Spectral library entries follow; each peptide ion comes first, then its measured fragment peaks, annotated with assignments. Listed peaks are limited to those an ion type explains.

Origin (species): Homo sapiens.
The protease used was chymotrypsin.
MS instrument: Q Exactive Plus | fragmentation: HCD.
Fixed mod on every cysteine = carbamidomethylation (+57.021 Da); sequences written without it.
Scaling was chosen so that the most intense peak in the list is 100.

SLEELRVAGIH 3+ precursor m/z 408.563
102.055 = 2 <imm. E> | 110.072 = 37 <imm. H>
156.077 = 85 <y1> | 173.128 = 100 <a2>
201.123 = 11 <b2> | 231.098 = 2 <int EE-CO>
241.082 = 1 <int EE-H2O> | 259.092 = 2 <int EE>
269.161 = 2 <y2> | 326.181 = 3 <y3>
326.698 = 2 <y6++> | 383.240 = 12 <y7++>
397.218 = 3 <y4> | 438.754 = 2 <y8-H2O++>
447.761 = 9 <y8++> | 496.286 = 2 <y5>
503.277 = 12 <y9-H2O++> | 512.283 = 43 <y9++>
528.274 = 2 <int EELR> | 568.825 = 5 <y10++>
894.507 = 1 <y8>
How sure: 0.99